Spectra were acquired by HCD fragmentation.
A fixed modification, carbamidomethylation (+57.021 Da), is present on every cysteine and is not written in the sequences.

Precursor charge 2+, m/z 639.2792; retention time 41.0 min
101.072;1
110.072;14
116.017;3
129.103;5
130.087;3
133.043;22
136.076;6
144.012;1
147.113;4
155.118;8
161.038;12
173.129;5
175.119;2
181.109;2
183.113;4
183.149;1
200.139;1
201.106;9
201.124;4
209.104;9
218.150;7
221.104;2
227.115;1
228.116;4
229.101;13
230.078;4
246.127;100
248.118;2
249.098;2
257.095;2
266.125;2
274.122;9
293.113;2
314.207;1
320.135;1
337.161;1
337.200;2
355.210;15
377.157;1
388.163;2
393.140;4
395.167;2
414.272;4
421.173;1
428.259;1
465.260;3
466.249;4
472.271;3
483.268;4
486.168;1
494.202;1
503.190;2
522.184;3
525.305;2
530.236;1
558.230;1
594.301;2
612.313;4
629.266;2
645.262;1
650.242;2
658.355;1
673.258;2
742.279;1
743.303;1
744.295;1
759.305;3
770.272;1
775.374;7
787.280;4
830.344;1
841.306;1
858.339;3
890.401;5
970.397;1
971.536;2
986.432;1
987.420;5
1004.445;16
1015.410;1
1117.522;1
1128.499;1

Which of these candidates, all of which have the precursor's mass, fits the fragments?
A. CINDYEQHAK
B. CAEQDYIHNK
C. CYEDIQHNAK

Which one? A, CINDYEQHAK. Matches (b and y ions) = 12 for A, 2 for B and 3 for C.

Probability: 90%
Fragment ions: 147.113 [y1], 218.150 [y2], 355.210 [y3], 483.268 [y4], 612.313 [y5], 775.374 [y6], 890.401 [y7], 1004.445 [y8], 1117.522 [y9], 274.122 [b2], 388.163 [b3], 503.190 [b4], 129.103 [y1-H2O], 130.087 [y1-NH3], 200.139 [y2-H2O], 201.124 [y2-NH3], 337.200 [y3-H2O], 465.260 [y4-H2O], 594.301 [y5-H2O], 986.432 [y8-H2O], 987.420 [y8-NH3], 486.168 [b4-NH3], 133.043 [a1], 246.127 [a2], 181.109 [internal-HA-CO], 209.104 [internal-HA], 230.078 [internal-ND], 266.125 [internal-QH], 293.113 [internal-YE], 337.161 [internal-QHA], 377.157 [internal-EQH-H2O], 393.140 [internal-NDY], 395.167 [internal-EQH], 421.173 [internal-YEQ], 522.184 [internal-NDYE], 558.230 [internal-YEQH], 101.072 [immonium Q], 110.072 [immonium H], 136.076 [immonium Y]